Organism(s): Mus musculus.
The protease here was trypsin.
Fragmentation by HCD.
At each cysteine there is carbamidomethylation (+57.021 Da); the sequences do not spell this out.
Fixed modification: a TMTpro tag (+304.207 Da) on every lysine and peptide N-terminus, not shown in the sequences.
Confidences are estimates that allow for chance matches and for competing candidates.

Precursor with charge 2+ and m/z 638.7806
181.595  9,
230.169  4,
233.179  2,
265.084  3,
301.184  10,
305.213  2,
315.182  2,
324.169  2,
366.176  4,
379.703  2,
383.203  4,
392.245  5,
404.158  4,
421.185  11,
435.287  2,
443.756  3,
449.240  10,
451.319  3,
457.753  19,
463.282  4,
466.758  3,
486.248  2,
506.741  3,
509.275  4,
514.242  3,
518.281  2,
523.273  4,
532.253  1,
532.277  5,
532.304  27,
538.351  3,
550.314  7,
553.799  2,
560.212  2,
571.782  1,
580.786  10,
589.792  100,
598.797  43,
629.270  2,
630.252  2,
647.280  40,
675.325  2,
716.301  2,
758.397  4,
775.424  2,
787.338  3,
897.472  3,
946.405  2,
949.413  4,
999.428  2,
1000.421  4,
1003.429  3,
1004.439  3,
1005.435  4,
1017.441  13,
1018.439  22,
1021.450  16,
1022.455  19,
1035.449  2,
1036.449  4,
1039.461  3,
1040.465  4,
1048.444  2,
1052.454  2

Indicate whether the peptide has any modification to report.
Yes. Reportable: phosphorylation on S3.

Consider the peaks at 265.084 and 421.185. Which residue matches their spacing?
Measured gap 156.101 versus residue mass 156.101: a match to arginine (R).

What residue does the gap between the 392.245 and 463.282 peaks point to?
Measured gap 71.037 versus residue mass 71.037: a match to alanine (A).

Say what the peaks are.
265.08 (y2); 421.19 (y3); 647.28 (y5); 392.25 (b1); 463.28 (b2); 506.74 (b6(2+)); 404.16 (y3-17); 629.27 (y5-18); 630.25 (y5-17); 716.30 (y6-98); 787.34 (y7-98); 532.30 (b3-98); 758.40 (b5-98); 457.75 (b6-98(2+)); 523.27 (b7-98(2+)); 435.29 (a2); 589.79 (precursor-98(2+)); 383.20 (int(PER)); 514.24 (int(PERM)); 305.21 (cleaved tag)

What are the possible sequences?
* SAS(+79.97)PERMD [firm]

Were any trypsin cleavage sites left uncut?
1 altogether: after R6.

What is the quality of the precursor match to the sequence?
Theoretical m/z 638.7818; mass error -1.9 ppm.